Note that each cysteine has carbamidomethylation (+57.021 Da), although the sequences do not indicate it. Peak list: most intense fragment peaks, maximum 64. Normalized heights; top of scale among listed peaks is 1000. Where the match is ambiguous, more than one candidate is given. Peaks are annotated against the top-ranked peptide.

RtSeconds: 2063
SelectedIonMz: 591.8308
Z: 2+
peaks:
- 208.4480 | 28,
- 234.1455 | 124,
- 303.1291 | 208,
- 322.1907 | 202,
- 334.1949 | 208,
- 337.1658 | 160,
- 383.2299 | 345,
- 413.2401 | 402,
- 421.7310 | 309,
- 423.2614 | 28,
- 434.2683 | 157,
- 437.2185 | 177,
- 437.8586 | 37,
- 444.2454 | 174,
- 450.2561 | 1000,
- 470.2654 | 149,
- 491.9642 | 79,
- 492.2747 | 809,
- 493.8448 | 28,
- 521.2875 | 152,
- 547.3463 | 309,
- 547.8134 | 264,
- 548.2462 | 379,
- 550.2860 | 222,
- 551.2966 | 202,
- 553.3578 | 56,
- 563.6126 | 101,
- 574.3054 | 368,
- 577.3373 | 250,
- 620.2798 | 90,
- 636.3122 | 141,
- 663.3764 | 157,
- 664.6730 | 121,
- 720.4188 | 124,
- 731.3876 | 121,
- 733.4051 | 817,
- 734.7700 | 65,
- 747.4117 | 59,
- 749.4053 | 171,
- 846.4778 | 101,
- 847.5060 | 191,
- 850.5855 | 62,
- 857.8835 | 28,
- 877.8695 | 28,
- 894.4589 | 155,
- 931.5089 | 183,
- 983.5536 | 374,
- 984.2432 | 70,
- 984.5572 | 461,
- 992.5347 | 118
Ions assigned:
234.1455: y2
322.1907: int HLA
337.1658: b3
413.2401: int LADI
434.2683: y4
437.2185: int HLAD
492.2747: y9^2+
521.2875: b5
547.3463: y5
636.3122: b6
731.3876: b7-H2O
733.4051: y7
749.4053: b7
846.4778: y8
931.5089: b9-H2O
983.5536: y9
984.5572: y9 iso1
Best match: AQHLADILSSK [0.99]
Mods: none
Elemental formula: C51H87N15O17
Bond coverage: 7 of 10
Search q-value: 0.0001
Source protein: Probable ATP-dependent RNA helicase DDX20 (DDX20, Q9UHI6)
Residues: 322-332
Order taken from the database: A1-Q2, L8-S9, S10-K11

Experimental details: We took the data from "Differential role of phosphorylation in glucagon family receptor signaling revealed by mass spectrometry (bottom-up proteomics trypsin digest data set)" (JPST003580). In terms of species, the sample is from Homo sapiens. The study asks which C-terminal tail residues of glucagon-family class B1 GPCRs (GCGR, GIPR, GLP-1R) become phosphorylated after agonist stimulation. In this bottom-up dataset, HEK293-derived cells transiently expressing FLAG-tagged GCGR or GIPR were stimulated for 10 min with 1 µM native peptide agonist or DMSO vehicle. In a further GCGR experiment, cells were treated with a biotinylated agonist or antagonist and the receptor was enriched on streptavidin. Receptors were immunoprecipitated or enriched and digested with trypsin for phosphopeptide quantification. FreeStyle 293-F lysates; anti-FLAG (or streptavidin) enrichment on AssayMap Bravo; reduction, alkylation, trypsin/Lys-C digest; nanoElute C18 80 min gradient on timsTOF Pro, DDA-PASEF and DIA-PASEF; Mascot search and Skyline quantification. Experimental condition: strain: FreeStyle 293-F; material: cells; treatment: glucagon (1-29); dose: 1 µM; time: 10 min. Enzymatic digestion was performed using trypsin.